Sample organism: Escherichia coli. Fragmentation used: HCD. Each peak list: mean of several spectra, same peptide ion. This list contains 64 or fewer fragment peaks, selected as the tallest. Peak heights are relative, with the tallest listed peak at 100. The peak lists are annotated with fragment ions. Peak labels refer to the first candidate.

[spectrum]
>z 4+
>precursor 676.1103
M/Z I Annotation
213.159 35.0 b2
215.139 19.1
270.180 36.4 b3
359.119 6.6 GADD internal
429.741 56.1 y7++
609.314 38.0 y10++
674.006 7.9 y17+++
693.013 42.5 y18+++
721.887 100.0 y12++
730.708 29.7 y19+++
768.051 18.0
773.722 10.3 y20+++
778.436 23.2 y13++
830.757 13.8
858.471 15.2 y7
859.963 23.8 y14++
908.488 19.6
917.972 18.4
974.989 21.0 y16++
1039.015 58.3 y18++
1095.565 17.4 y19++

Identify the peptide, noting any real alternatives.
VLGLELGADDYLPKPFN(+0.98)DRELVAR
Reliability: 0.99

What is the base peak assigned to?
For m/z 721.887, the assignment is y12++: the last 12 residues (PKPFNDRELVAR), charge 2+.

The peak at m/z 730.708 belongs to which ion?
You are looking at y19+++ at m/z 730.708, which corresponds to the last 19 residues (LGADDYLPKPFNDRELVAR), charge 3+.

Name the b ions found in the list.
b2 and b3.

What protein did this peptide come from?
Transcriptional regulatory protein CpxR (cpxR, P0AE88), residues 87 to 110.